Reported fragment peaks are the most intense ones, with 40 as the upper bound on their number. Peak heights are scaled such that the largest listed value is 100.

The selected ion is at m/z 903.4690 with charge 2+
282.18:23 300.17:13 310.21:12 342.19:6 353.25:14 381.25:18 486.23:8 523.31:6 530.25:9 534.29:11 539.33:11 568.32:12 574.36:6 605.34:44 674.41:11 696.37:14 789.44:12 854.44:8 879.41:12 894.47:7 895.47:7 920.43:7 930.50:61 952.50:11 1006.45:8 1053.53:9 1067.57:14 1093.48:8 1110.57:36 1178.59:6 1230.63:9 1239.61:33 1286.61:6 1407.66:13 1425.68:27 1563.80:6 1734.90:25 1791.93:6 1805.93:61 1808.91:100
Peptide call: APIVWEGTYDTALLEK (near certain, 99%)
PTMs: none
Calculated mass: 1804.9247 Da
Explained intensity: 48%
Bonds covered: 9 of 15
Protein: N-acetyllactosaminide alpha-1,3-galactosyltransferase (Ggta1, P23336)
Taxon: Mus musculus
Precursor neutral mass: 1804.923 Da
Residues the ladder does not order: P2-I3, T11-K16
Peak labels:
| m/z | ion |
|---|---|
| 674.41 | y6 |
| 789.44 | y7 +D |
| 952.50 | y8 +Y |
| 1053.53 | y9 +T |
| 1110.57 | y10 +G |
| 1239.61 | y11 +E |
| 1425.68 | y12 +W |
| 1734.90 | y15 +PIV |
| 282.18 | b3 +API |
| 381.25 | b4 +V |
| 696.37 | b6 +WE |
| 854.44 | b8 +GT |
| 1407.66 | y12-H2O |
| 1286.61 | b12-H2O |
| 353.25 | a4 |
| 894.47 | precursor-H2O++ |
| 1805.93 | precursor |
| 310.21 | internal PIV |

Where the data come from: Taxonomy: Mus musculus. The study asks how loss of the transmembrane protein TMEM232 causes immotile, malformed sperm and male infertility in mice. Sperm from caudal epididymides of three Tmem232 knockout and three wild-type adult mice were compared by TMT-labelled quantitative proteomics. The sample: material: sperm from caudal epididymis; time: 8 weeks old; multiplexed genotypes: Tmem232 knockout and wild type. The protease here was trypsin. The peptides were measured on timsTOF Pro. Charge deconvolution was applied to those fragments whose charge was readable.